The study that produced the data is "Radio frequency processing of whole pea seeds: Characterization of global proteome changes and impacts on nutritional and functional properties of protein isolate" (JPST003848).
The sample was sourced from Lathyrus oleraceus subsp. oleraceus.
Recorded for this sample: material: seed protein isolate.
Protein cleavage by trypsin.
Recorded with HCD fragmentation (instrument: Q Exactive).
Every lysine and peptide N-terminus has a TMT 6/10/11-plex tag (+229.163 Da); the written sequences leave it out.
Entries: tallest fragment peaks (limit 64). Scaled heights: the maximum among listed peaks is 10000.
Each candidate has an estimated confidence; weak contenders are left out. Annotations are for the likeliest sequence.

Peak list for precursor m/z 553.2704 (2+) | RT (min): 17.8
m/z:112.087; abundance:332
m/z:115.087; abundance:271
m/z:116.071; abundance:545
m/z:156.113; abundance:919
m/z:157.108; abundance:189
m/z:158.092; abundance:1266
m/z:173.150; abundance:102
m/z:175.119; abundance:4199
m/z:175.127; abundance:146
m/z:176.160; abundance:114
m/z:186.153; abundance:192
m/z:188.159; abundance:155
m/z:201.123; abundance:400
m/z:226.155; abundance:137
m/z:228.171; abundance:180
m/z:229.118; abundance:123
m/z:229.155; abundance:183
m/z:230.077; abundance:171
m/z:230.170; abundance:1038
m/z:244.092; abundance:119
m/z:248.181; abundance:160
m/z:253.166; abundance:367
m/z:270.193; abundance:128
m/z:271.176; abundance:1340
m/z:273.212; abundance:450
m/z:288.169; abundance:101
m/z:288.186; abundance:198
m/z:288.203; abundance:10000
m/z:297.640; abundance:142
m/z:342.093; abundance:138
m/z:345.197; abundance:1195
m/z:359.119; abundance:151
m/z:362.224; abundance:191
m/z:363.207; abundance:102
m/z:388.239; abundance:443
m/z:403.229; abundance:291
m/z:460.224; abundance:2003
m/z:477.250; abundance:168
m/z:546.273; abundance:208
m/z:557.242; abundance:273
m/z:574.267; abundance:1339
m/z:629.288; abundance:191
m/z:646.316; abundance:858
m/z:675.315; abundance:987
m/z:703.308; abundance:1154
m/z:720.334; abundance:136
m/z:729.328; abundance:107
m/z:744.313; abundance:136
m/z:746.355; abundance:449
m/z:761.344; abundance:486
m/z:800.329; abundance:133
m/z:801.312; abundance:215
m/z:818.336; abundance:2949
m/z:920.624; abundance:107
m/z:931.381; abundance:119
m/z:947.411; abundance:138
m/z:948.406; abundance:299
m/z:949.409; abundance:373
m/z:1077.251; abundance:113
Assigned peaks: 175.119 is y1 +R, 288.203 is y2 +L, 403.229 is y3 +D, 646.316 is y5 +NE, 761.344 is y6 +D, 345.197 is b1 +D, 460.224 is b2 +D, 574.267 is b3 +N, 703.308 is b4 +E, 818.336 is b5 +D, 157.108 is y1-18, 158.092 is y1-17, 270.193 is y2-18, 271.176 is y2-17, 629.288 is y5-17, 744.313 is y6-17, 557.242 is b3-17, 800.329 is b5-18, 801.312 is b5-17, 546.273 is a3, 675.315 is a4, 201.123 is internal DL-28, 229.118 is internal DL, 230.077 is internal DN, 244.092 is internal NE, 359.119 is internal DNE, 112.087 is immonium R-17, 230.170 is tag ion
Potential peptides:
* DDNEDLR 99%
Formula: C41[13C]4H73N12[15N]O19 | Mass error: +1.1 ppm | Backbone bonds with an ion: 6 of 6 | Observed mass: 1104.526 Da | Residues whose order the peaks leave open: none